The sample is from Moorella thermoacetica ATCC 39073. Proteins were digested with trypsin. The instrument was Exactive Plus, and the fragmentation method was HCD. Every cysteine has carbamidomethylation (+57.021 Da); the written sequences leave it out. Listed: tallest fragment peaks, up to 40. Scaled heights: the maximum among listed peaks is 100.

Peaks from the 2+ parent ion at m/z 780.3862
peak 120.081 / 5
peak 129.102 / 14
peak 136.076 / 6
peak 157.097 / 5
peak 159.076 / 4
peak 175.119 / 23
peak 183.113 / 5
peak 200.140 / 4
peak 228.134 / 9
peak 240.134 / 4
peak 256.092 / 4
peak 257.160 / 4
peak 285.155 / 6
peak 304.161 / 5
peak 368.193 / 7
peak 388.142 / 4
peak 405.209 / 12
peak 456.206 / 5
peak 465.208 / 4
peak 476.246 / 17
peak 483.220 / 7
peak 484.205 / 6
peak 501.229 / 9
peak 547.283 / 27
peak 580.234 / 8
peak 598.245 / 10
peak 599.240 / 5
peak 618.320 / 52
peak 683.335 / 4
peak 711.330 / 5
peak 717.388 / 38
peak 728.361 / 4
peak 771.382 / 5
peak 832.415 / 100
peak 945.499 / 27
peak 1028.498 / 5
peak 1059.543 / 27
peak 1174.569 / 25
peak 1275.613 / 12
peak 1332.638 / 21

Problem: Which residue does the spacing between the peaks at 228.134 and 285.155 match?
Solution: A residue mass of 57.021, that of glycine (G), matches the observed gap of 57.021.

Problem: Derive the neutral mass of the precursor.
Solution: 1558.758 Da, i.e. (m/z − 1.00728) × 2.

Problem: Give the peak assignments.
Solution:
y1 +R	175.12
y2 +E	304.16
y3 +T	405.21
y4 +A	476.25
y5 +A	547.28
y6 +A	618.32
y7 +V	717.39
y8 +D	832.42
y9 +I	945.50
y10 +N	1059.54
y11 +D	1174.57
y12 +T	1275.61
y13 +G	1332.64
b3 +AGV	228.13
b4 +G	285.16
b6 +TD	501.23
b8 +NI	728.36
b5-H2O	368.19
b6-H2O	483.22
b7-NH3	598.25
b8-NH3	711.33
a3	200.14
a4	257.16
precursor-H2O^2	771.38
internal-GV-CO	129.10
internal-GV	157.10
internal-GT	159.08

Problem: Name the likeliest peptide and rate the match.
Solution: AGVGTDNIDVAAATER - near certain, 99%

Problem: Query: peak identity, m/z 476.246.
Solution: m/z 476.246 is assigned as y4, that is, the last 4 residues (ATER), charge 1+.

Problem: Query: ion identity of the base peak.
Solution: m/z 832.415 is assigned as y8, that is, the last 8 residues (DVAAATER), charge 1+.

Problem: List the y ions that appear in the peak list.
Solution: y1, y2, y3, y4, y5, y6, y7, y8, y9, y10, y11, y12 and y13.